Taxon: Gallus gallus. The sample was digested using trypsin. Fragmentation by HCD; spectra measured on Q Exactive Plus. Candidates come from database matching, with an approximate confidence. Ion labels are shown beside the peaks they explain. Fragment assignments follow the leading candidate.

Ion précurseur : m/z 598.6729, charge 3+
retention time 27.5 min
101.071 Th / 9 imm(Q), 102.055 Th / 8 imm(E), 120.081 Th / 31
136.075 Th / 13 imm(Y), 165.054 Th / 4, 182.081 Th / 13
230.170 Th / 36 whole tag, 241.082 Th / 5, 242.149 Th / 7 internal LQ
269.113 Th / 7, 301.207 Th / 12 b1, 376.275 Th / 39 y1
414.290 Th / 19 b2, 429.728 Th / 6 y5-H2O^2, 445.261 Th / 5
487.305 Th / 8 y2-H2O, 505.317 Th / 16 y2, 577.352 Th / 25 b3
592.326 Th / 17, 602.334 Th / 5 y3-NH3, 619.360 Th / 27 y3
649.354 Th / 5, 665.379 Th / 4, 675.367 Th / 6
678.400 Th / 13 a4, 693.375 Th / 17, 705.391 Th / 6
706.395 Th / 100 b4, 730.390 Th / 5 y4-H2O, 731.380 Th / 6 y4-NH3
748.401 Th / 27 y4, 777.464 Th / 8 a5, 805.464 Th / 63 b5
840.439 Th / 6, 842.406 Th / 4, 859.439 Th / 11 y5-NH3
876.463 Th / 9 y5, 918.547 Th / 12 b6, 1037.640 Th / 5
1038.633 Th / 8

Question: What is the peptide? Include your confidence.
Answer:
- [TMT6plex]-ALYEVLQENEK[TMT6plex] [99%]